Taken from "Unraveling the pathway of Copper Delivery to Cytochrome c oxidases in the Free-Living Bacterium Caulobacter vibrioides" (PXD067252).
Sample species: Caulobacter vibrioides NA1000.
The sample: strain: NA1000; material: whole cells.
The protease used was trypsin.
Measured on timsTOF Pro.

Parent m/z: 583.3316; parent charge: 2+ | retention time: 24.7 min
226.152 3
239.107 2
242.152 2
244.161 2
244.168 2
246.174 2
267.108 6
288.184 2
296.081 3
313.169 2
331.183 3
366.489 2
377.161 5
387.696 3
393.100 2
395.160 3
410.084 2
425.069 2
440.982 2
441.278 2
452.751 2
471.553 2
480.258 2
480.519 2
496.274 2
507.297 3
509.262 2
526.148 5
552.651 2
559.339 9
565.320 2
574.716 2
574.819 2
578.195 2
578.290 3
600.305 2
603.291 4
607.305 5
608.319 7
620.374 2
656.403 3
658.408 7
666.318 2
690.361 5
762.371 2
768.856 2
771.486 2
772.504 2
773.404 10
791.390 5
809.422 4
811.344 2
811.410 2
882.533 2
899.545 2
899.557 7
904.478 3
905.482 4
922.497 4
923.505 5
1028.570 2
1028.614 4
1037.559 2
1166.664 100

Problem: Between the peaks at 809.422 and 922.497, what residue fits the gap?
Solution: Gap 113.075: leucine or isoleucine (L/I), residue mass 113.084.

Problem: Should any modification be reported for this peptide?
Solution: No, there is none to report.

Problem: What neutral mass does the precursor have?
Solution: The m/z less the proton mass (1.00728), all multiplied by 2, is 1164.649 Da.

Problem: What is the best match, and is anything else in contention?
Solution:
- HEQIVTTLPK - 0.99

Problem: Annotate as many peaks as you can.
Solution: y2-H2O at 226.152, y2 at 244.168, b2 at 267.108, b3-H2O at 377.161, b3 at 395.160, y4-NH3 at 441.278, b8-H2O(2+) at 452.751, y5 at 559.339, precursor-NH3(2+) at 574.819, y6 at 658.408, b6-H2O at 690.361, y7 at 771.486, b7-H2O at 791.390, b7 at 809.422, y8-NH3 at 882.533, y8 at 899.557, b8-H2O at 904.478, b8-NH3 at 905.482, b8 at 922.497, b8 M+1 at 923.505, y9 at 1028.614

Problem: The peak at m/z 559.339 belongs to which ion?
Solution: m/z 559.339 is due to y5, that is, the last 5 residues (TTLPK), charge 1+.